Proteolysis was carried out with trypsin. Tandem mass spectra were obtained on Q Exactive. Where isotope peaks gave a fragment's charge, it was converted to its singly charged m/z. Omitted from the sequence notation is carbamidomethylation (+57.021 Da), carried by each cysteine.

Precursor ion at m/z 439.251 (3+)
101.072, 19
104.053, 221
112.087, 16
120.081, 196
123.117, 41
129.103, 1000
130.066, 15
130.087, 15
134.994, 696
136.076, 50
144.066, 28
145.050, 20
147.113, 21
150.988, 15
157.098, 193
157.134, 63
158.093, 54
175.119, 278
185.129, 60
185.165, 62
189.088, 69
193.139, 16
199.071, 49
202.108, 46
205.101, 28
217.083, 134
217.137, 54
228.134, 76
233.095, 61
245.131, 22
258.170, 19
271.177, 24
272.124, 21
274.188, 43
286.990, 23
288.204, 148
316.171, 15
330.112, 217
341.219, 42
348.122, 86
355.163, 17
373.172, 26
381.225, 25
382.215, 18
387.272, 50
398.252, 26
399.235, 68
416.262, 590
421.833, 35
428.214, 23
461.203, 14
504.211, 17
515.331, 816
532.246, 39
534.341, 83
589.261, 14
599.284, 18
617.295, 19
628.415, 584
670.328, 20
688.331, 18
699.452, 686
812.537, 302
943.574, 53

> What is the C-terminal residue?
Arginine, R.

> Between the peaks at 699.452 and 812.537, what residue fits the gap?
Measured gap 113.085 versus residue mass 113.084: a match to leucine or isoleucine (L/I).

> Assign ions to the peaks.
175.119 y1 +R
288.204 y2 +L
416.262 y3 +Q
515.331 y4 +V
258.170 y4(2+)
628.415 y5 +L
699.452 y6 +A
812.537 y7 +L
943.574 y8 +M
157.098 b2 +GV
272.124 b3 +D
373.172 b4 +T
504.211 b5 +M
617.295 b6 +L
688.331 b7 +A
158.093 y1-NH3
271.177 y2-NH3
398.252 y3-H2O
399.235 y3-NH3
355.163 b4-H2O
599.284 b6-H2O
670.328 b7-H2O
129.103 a2
157.134 int LA-CO
185.129 int LA
189.088 int DT-CO
199.071 int DT-H2O
205.101 int TM-CO
217.083 int DT
217.137 int ML-CO
228.134 int VQ
233.095 int TM
245.131 int ML
316.171 int MLA
330.112 int DTM-H2O
341.219 int LVQ
348.122 int DTM
101.072 Q immonium
104.053 M immonium
112.087 R-NH3 immonium

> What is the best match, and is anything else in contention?
GVDTMLALVQLR
Confidence in the match: 99%
Next best: -

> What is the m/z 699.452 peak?
What appears at m/z 699.452 is y6, namely the last 6 residues (ALVQLR), charge 1+.

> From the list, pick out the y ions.
y1, y2, y3, y4, y5, y6, y7 and y8.

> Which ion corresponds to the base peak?
Ion: a2. m/z: 129.103. Corresponds to the first 2 residues (GV), charge 1+, minus CO.